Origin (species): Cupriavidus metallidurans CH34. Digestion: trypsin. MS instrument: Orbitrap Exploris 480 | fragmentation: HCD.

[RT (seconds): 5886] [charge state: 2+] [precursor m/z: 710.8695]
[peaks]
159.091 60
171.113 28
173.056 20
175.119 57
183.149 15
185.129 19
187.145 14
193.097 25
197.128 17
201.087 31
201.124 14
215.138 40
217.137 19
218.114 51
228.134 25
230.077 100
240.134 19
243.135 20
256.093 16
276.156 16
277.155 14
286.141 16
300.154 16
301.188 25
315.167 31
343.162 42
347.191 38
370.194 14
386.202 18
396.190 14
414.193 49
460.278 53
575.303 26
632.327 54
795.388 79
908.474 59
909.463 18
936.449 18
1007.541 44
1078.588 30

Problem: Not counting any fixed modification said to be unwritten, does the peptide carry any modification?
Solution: Yes, it is modified: deamidation on N10.

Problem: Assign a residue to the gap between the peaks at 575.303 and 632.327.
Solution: The gap equals 57.024 and corresponds to glycine (G), which has a residue mass of 57.021.

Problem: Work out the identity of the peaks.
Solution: {"y2 +EK": 276.156, "y3 +A": 347.191, "y4 +L": 460.278, "y5 +N(+0.98)": 575.303, "y6 +G": 632.327, "y7 +Y": 795.388, "y8 +L": 908.474, "y9 +V": 1007.541, "y10 +A": 1078.588, "b2 +DG": 173.056, "b3 +G": 230.077, "b4 +L": 343.162, "b5 +A": 414.193, "b5-H2O": 396.190, "a4": 315.167, "a5": 386.202, "int. GL": 171.113, "int. LA": 185.129, "int. AE": 201.087, "int. GGL": 228.134, "int. LY": 277.155, "int. GN(+0.98)L": 286.141, "int. N(+0.98)LA": 300.154}

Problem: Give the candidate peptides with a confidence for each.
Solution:
#1 DGGLAVLYGN(+0.98)LAEK: 0.99

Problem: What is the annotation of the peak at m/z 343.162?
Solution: The peak at m/z 343.162 is b4: the first 4 residues (DGGL), charge 1+.

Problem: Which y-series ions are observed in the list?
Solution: y2, y3, y4, y5, y6, y7, y8, y9 and y10.